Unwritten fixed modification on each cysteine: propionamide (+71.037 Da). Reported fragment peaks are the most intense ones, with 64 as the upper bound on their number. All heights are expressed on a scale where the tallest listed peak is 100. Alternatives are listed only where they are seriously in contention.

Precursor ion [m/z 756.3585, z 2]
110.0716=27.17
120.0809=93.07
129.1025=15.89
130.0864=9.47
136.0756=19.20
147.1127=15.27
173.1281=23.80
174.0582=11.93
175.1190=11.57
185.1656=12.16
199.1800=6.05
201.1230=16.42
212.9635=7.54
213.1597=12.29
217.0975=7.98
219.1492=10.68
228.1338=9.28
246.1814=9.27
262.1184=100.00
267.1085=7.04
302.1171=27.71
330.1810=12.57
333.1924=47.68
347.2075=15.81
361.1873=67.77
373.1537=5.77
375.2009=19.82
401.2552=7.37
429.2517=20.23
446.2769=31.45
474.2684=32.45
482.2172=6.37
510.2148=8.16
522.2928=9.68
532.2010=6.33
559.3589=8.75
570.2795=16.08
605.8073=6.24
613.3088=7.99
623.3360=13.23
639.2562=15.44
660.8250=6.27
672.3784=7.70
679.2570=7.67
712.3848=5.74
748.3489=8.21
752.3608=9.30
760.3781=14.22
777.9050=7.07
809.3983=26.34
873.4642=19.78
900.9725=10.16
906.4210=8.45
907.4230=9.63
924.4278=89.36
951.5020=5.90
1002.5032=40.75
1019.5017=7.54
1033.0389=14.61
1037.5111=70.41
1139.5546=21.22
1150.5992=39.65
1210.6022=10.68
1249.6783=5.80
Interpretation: (ac)-MQAHELFQYFR, probability 99%
Mods: acetylation on the N-terminus; Chemical formula: C70H98N18O18S; Monoisotopic mass: 1510.7027 Da; Precursor mass error: -0.2 ppm; Explained intensity: 29%; Bond coverage: 8 of 10; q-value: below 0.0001; Protein's organism: Bos taurus; Measured neutral mass: 1510.702 Da; Stretches of unproven order: Q8-F10
Peak identities: 120.0809 [imm F] | 1002.5032 [y7+] | 302.1171 [b2+] | 110.0716 [imm H] | 1139.5546 [y8+] | 873.4642 [y6+] | 136.0756 [imm Y] | 570.2795 [y8++] | 639.2562 [b5+] | 760.3781 [y5+] | 174.0582 [b1+] | 175.1190 [y1+] | 1210.6022 [y9+] | 510.2148 [b4+] | 613.3088 [y4+] | 482.2172 [a4+] | 660.8250 [y10-H2O++] | 605.8073 [y9++] | 373.1537 [b3+]
Another precursor seems to contribute: GGFVLLDGETFEVK/2 at m/z 755.89, with 147.1127 [y1+] | 246.1814 [y2+] | 262.1184 [b3+] | 361.1873 [b4+] | 474.2684 [b5+] | 522.2928 [y4+] | 623.3360 [y5+] | 924.4278 [y8+] | 1037.5111 [y9+] | 1150.5992 [y10+]

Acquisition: The sample originates from Bos taurus. Experimental condition: strain: German Holstein; material: kidney cortex and medulla; medium: total mixed ration, 15% crude protein. Digest: trypsin. Analysis was carried out on Q Exactive HF.